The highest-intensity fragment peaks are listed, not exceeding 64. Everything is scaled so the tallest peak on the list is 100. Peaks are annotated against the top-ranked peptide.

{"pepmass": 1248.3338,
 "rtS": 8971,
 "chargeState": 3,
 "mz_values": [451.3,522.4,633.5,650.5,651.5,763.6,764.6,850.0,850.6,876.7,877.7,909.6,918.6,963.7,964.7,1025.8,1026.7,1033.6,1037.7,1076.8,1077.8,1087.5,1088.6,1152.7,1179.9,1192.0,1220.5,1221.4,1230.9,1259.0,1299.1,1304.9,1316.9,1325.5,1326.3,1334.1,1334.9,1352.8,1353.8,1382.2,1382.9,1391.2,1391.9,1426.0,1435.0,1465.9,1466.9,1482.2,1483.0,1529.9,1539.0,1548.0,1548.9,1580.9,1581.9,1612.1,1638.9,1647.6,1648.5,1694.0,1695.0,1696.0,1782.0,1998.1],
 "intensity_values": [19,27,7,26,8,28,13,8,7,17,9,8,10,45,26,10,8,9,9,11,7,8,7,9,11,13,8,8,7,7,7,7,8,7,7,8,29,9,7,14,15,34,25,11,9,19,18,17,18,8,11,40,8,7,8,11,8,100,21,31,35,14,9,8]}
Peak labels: 451.3: y1 +K[+304.2071] | 522.4: y2 +A | 650.5: y3 +Q | 763.6: y4 +L | 876.7: y5 +L | 963.7: y6 +S | 1076.8: y7 +L | 1304.9: y9 +DL | 909.6: b6 | 1037.7: b8 +GA | 1152.7: b9 +D | 1352.8: b11 +SL | 1465.9: b12 +L | 1580.9: b13 +D | 1694.0: b14 +I | 1220.5: b21++ | 1334.1: b23++ +DL | 1391.2: b24++ +L | 633.5: y3-NH3 | 1325.5: b23-H2O++ | 1025.8: y16++ or b18-H2O++ | 651.5: y3 isotope | 764.6: y4 isotope | 877.7: y5 isotope | 964.7: y6 isotope | 1077.8: y7 isotope | 1466.9: b12 isotope | 1581.9: b13 isotope | 1695.0: b14 isotope
Interpretation: [+304.2071]-LSDSTTGADSLLDISSEADQQDLLSLLQAK[+304.2071] - 99%
Formula: C147[13C]14H270N36[15N]4O60 | Monoisotopic mass: 3741.9657 Da | Measured neutral mass: 3741.980 Da | Residues whose order the peaks leave open: L1-T6, G7-A8, S10-L11, S15-Q21, D22-L23

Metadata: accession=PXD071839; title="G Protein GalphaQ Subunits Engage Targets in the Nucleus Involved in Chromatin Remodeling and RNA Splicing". The sample was taken from Homo sapiens. Biotin labeling (500 µM, 1 h), streptavidin pulldown, on-bead trypsin digestion, TMT10plex labeling, high-pH reversed-phase fractionation into 8 fractions; nano-LC C18 on Orbitrap Fusion with multinotch SPS-MS3; Proteome Discoverer 2.4. Conditions of this sample: strain: HEK293A; material: cells; extract: streptavidin pulldown of biotinylated proteins; multiplexed conditions: Galphaq(Q209L)-TurboID, Galphaq(wild type)-TurboID, TurboID-CaaX control. The proteins had been digested by trypsin. Acquired on Orbitrap Fusion with CID. Low-resolution MS/MS; allow 0.5 m/z on fragment masses.